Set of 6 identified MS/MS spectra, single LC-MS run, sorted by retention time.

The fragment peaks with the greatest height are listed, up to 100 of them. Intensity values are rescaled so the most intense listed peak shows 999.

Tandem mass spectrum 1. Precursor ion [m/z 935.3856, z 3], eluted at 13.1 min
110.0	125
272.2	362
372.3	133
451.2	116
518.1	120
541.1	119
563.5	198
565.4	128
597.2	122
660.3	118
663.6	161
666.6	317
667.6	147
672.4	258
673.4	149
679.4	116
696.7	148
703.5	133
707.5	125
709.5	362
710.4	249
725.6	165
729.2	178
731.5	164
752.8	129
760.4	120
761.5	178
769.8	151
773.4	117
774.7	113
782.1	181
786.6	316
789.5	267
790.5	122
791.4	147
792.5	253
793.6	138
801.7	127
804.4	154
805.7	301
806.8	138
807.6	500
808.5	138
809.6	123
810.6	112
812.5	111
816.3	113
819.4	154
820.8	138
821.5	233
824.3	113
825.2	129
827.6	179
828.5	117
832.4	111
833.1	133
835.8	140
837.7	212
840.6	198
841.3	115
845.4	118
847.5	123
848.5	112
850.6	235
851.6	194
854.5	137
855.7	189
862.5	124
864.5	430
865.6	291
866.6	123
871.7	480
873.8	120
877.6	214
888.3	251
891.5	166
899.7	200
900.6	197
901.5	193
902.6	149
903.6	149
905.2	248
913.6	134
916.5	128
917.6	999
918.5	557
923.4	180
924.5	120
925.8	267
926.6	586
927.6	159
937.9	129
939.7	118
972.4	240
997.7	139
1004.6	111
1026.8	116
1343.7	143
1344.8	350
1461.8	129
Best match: GHGC(cam)C(cam)SQNAGSSEEPQQQAEGSHYAK 90%
Elemental formula: C110H166N38O45S2 | Error: +1.4 ppm | Cleavages seen: 7 of 25 | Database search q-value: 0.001 | Protein match: Transmembrane protein (TGRH88_071220, A0A7J6K3S4) | Residues: 98-123 | Residues whose order the peaks leave open: G1-N8, A9-G10, P15-Q18, E20-K26
Interpreted peaks: b13^2+ (666.6) | y16^2+ (888.3) | b14^2+ (731.5) | y7 (791.4) | y12 (1343.7) | y14^2+ (801.7) | imm. H (110.0) | y8 (862.5) | b8^2+ (451.2)

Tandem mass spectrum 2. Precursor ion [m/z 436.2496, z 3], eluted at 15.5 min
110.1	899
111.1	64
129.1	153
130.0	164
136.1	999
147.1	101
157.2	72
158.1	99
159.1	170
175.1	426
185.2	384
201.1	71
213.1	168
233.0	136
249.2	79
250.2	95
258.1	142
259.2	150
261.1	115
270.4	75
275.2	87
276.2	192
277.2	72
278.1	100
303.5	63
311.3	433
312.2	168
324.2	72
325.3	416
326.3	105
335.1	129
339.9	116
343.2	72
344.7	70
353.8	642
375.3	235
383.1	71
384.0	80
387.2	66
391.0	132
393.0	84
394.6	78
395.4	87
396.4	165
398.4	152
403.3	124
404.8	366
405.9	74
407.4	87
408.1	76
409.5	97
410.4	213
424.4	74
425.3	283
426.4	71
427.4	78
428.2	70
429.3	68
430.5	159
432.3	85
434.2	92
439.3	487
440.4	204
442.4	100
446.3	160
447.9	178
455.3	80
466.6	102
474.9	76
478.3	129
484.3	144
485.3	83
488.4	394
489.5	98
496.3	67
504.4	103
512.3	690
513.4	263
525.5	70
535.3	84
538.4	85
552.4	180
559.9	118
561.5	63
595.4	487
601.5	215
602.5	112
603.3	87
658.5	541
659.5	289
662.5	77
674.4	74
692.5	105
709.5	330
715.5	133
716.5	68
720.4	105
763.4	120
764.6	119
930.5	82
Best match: RGPSGGHGLLVTR 99%
Elemental formula: C55H95N21O16 | Error: +0.3 ppm | Cleavages seen: 9 of 12 | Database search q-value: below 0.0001 | Protein match: Uncharacterized protein (TGME49_224820, S8EU85) | Residues: 218-230 | Residues whose order the peaks leave open: R1-P3, S4-G5
Interpreted peaks: imm. H (110.1) | b6 (512.3) | b8^2+ (353.8) | y6 (658.5) | b3 (311.3) | y1 (175.1) | b7^2+ (325.3) | y4 (488.4) | y6 iso1 (659.5) | b6 iso1 (513.4) | y3 (375.3) | y5 (601.5) | b9^2+ (410.4) | y2 (276.2) | precursor-H2O^3+ (430.5) | a1 (129.1) | b4 or y7^2+ (398.4) | y2-NH3 (259.2) | y5 iso1 (602.5) | y1-NH3 (158.1) | y4 iso1 (489.5) | b5 (455.3) | y1-H2O (157.2)

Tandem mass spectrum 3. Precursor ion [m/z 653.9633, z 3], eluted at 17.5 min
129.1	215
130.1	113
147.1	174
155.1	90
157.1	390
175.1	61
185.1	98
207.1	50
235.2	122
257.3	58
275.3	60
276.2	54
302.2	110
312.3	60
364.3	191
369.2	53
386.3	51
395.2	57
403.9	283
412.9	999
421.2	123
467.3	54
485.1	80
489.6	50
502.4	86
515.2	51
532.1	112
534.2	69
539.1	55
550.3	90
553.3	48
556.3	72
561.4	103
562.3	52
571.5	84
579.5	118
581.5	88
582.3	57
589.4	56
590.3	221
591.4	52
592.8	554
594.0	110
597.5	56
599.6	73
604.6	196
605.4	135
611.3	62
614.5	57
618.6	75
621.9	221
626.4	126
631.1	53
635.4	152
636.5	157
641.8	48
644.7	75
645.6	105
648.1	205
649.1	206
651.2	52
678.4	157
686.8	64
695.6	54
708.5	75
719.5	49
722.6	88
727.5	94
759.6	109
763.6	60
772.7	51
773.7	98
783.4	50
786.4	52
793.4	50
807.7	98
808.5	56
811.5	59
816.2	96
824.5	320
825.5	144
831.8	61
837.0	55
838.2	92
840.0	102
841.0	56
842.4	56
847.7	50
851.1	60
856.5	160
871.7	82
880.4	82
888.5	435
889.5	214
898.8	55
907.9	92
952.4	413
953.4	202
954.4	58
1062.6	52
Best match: AIPGM(ox)YNEEDPHADEKK 99%
Elemental formula: C83H126N22O31S | Error: +0.0 ppm | Cleavages seen: 8 of 16 | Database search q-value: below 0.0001 | Protein match: Alpha-1,4 glucan phosphorylase (TGME49_310670, S8EYF4) | Residues: 36-52 | Residues whose order the peaks leave open: A1-I2, M5-D10, A13-E15
Interpreted peaks: y7^2+ (412.9) | y15^3+ (592.8) | y15^2+ (888.5) | a2 (157.1) | y7 (824.5) | y5 (590.3) | y1-H2O (129.1) | y6^2+ (364.3) | y1 (147.1) | y7 iso1 (825.5) | y14^2+ (840.0) | b2 (185.1) | y6 (727.5) | b16^2+ (907.9) | y2 (275.3) | y13^2+ (811.5) | y5 iso1 (591.4) | y3-H2O (386.3)

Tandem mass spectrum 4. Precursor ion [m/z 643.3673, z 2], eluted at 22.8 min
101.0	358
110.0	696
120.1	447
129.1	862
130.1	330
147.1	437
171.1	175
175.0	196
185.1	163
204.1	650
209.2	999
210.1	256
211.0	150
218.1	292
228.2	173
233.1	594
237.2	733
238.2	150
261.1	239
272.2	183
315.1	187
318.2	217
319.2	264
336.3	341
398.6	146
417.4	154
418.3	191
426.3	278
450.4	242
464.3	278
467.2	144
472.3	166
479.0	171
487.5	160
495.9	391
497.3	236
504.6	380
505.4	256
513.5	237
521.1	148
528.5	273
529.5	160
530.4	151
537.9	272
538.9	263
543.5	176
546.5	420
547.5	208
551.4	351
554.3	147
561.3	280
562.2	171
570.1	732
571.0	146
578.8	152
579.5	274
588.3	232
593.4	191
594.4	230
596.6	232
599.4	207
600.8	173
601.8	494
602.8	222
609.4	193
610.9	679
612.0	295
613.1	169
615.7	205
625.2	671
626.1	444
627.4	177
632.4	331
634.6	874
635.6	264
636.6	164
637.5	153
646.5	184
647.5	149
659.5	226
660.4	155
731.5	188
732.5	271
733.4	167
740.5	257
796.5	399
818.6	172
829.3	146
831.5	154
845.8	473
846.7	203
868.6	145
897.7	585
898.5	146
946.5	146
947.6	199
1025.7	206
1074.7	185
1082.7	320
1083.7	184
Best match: FLQTHIKVDGK 99%
Elemental formula: C59H96N16O16 | Error: +0.8 ppm | Cleavages seen: 10 of 10 | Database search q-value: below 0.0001 | Protein match: Large ribosomal subunit protein eL22 (TGRH88_031200, A0A7J6K8Z6) | Residues: 51-61 | Residues whose order the peaks leave open: none
Interpreted peaks: precursor-H2O^2+ (634.6) | y1-H2O (129.1) | y10^2+ (570.1) | imm. H (110.0) | y2 (204.1) | a2 (233.1) | y8 (897.7) | y1 (147.1) | y5 (546.5) | y7 (796.5) | b9 (1082.7) | y3 (319.2) | b6 (740.5) | b2 (261.1) | y9^2+ (513.5) | y6 (659.5) | y9 (1025.7) | b5-H2O (609.4) | y4 (418.3) | b9 iso1 (1083.7) | b4-H2O (472.3) | y8 iso1 (898.5) | b7 (868.6)

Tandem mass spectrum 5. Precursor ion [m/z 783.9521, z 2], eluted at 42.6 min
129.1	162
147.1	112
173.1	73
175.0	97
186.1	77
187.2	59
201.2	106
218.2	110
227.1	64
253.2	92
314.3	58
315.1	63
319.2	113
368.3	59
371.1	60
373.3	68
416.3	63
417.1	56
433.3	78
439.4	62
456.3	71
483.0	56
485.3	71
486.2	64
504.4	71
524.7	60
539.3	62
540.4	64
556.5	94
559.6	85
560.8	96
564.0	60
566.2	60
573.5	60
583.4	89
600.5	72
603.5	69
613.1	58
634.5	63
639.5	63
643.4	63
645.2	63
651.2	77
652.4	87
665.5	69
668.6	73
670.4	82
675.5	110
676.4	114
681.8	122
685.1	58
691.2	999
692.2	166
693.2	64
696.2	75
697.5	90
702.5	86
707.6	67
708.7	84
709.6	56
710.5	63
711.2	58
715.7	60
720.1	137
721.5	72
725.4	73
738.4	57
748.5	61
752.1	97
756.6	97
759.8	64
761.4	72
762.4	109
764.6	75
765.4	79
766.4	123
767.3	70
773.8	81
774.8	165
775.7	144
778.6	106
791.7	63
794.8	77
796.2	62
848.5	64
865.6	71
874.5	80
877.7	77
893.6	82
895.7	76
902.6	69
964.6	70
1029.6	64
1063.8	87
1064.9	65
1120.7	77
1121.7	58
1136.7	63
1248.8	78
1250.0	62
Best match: ADLRPQIVAVGQTAK 98%
Elemental formula: C68H119N21O21 | Error: +0.5 ppm | Cleavages seen: 9 of 14 | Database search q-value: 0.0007 | Protein match: Uncharacterized protein (TGME49_320760, A0A125YND7) | Residues: 80-94 | Residues whose order the peaks leave open: A1-D2, L3-R4, P5-V8
Interpreted peaks: y13^2+ (691.2) | precursor-H2O^2+ (774.8) | y1-H2O (129.1) | y3 (319.2) | y1 (147.1) | y2 (218.2) | b13^2+ (675.5) | y2-NH3 (201.2) | b11^2+ (560.8) | y11^2+ (556.5) | b10 (1063.8) | b8 (893.6) | b12 (1248.8) | b11 (1120.7) | b4 (456.3) | y5 (504.4) | b9 (964.6) | y6 (603.5) | b10 iso1 (1064.9) | b4-NH3 (439.4) | b11 iso1 (1121.7)

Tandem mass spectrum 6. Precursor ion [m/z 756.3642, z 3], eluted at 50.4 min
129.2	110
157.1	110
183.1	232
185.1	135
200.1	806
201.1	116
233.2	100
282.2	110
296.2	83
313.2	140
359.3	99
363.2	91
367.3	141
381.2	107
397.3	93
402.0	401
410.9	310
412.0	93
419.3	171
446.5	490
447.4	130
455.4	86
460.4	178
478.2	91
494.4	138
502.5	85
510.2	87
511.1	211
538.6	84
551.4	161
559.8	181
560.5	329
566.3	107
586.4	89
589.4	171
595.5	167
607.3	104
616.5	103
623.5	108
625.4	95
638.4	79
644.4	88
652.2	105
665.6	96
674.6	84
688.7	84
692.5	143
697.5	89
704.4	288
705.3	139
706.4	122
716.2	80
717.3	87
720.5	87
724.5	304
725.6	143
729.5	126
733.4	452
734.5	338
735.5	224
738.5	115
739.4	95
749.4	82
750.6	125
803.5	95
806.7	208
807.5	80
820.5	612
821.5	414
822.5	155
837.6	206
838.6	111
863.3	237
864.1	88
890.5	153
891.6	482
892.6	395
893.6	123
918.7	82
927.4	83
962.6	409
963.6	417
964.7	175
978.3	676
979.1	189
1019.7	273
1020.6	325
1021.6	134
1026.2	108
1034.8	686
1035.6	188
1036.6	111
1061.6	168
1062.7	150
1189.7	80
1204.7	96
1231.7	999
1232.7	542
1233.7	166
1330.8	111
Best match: AQITELGSHVPDESVDETPSR 99%
Elemental formula: C94H151N27O38 | Error: -0.2 ppm | Cleavages seen: 14 of 20 | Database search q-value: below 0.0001 | Protein match: Transmembrane protein (TGME49_215360, S8EZB6) | Residues: 136-156 | Residues whose order the peaks leave open: A1-Q2, G7-H9, P11-D12, P19-R21
Interpreted peaks: y11 (1231.7) | b2 (200.1) | y19^2+ (1034.8) | y18^2+ (978.3) | y11 iso1 (1232.7) | y6 (704.4) | y9 (1019.7) | y16^2+ (863.3) | y15^2+ (806.7) | y4 (460.4) | y5 (589.4) | y8 (890.5) | b3 (313.2) | y6 iso1 (705.3) | precursor-H2O^3+ (750.6) | y12 (1330.8) | y3 (359.3) | y7 (803.5) | b4-NH3 (397.3) | y17^2+ (927.4) | b3-NH3 (296.2) | b6-H2O (638.4)

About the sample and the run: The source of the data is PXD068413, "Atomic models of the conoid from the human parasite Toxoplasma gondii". The sample under study is from Toxoplasma gondii. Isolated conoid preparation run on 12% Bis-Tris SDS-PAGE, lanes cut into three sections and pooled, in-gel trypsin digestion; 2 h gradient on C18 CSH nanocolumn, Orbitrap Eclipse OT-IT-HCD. The peptides result from digestion with trypsin. Instrument | Orbitrap Eclipse. Fragment m/z values are accurate only to about 0.5.